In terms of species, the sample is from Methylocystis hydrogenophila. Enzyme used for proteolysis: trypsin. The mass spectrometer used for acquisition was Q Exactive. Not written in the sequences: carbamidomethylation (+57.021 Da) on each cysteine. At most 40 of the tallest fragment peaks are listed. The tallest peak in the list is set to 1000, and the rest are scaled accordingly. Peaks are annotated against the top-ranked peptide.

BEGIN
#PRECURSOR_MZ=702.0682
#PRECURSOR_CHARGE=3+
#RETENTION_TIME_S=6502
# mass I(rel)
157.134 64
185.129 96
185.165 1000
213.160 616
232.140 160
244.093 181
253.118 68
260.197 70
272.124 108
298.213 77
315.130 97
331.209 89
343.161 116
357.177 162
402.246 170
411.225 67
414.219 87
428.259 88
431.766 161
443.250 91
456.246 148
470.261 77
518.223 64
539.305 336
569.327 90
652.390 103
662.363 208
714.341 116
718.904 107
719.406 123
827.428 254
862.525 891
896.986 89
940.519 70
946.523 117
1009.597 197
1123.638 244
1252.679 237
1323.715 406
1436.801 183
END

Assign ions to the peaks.
232.140 y2 +GR, 331.209 y3 +V, 402.246 y4 +A, 539.305 y5 +H, 652.390 y6 +I, 862.525 y8 +PL, 431.766 y8++, 1009.597 y9 +F, 1123.638 y10 +N, 1252.679 y11 +E, 1323.715 y12 +A, 662.363 y12++, 1436.801 y13 +L, 718.904 y13++, 896.986 y17++, 946.523 y18++ +V, 213.160 b2 +VI, 185.165 a2, 157.134 internal-AL-CO, 185.129 internal-AL, 244.093 internal-EN, 272.124 internal-VGD, 298.213 internal-ALL, 315.130 internal-AEN, 343.161 internal-VGDA, 357.177 internal-GDAL, 719.406 y13++ iso1

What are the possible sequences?
VIVGDALLAENFPLIHAVGR
Confidence: near certain

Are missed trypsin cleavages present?
No.